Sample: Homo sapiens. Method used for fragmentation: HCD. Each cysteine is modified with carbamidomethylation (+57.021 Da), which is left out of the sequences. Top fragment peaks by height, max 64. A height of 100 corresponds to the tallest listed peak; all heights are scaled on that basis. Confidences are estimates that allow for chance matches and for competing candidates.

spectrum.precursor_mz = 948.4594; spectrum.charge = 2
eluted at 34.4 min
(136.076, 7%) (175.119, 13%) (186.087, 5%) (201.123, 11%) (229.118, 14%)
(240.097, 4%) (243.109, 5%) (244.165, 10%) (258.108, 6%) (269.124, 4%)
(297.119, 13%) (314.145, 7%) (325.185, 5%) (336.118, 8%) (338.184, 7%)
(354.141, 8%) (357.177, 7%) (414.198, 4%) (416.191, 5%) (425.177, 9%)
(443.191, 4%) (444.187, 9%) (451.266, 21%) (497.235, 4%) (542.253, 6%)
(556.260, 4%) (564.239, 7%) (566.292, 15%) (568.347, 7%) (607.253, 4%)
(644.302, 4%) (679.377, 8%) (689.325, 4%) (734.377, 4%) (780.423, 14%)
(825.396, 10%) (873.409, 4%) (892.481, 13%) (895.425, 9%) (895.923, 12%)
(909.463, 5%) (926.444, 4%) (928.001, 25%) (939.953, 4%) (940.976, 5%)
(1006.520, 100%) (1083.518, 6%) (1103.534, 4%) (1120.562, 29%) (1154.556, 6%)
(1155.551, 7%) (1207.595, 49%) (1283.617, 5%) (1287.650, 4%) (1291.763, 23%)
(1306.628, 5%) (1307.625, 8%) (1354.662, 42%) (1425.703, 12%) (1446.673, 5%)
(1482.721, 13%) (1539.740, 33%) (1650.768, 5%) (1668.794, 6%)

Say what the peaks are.
y1 +R	175.119
y2 +Y	338.184
y3 +L	451.266
y4 +D	566.292
y5 +L	679.377
y6 +T	780.423
y7 +E	909.463
y8 +P	1006.520
y9 +N	1120.562
y10 +S	1207.595
y11 +F	1354.662
y12 +A	1425.703
y13 +G	1482.721
y14 +G	1539.740
b2 +VE	229.118
b3 +Q	357.177
b4 +G	414.198
b6 +GA	542.253
b7 +F	689.325
y9-NH3	1103.534
y15-NH3	1650.768
y15-H2O++	825.396
a2	201.123
precursor-NH3++	939.953
int. QG	186.087
int. EQ-H2O	240.097
int. QGG	243.109
int. EQ	258.108
int. QGGA	314.145
int. PETLD	556.260
Imm-Y	136.076

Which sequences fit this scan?
* VEQGGAFSNPETLDLYR, secure